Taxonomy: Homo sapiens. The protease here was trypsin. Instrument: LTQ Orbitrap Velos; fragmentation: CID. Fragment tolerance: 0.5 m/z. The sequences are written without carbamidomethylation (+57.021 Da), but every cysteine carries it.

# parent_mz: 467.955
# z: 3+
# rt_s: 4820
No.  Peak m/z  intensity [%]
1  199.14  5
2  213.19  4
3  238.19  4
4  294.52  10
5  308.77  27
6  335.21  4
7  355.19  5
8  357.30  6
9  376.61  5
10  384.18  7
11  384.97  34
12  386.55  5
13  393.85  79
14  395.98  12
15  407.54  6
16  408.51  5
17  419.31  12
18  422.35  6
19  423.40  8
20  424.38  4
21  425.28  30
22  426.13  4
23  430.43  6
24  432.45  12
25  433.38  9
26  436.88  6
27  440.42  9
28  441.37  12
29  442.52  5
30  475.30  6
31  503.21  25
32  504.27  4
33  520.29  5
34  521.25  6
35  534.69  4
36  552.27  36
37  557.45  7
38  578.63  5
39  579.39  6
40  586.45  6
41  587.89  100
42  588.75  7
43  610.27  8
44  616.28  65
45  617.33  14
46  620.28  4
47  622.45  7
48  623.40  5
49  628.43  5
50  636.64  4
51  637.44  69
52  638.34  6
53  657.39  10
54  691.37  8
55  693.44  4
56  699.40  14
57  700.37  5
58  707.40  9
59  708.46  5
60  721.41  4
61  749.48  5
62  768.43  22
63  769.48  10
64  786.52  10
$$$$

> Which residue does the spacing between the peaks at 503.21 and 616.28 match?
Observed difference: 113.07. Matching residue: leucine or isoleucine (L/I). Residue mass: 113.08.

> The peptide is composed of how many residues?
It has 13 residues.

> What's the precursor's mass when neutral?
1400.843 Da = 3 × (m/z − 1.00728).

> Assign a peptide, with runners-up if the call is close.
GR[Label:13C(6)]DPALPTLLNPK[Label:2H(4)]
P(correct): 0.98

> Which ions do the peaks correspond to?
- y(4), 475.30
- y(7) +PTL, 786.52
- y(7)^2, 393.85
- b(3) +GR[Label:13C(6)]D, 335.21
- b(4) +P, 432.45
- b(5) +A, 503.21
- b(6) +L, 616.28
- b(6)^2, 308.77
- y(7)-H2O, 768.43
- y(8)-H2O^2, 441.37
- b(5) isotope, 504.27
- b(6) isotope, 617.33
- y(7)-H2O isotope, 769.48

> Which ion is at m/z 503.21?
The ion b(5) gives the peak at m/z 503.21; it corresponds to the first 5 residues (GRDPA), charge 1+.

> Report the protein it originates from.
Mannosyl-oligosaccharide glucosidase (MOGS, Q13724), residues 564 to 576.

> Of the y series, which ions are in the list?
y4 and y7.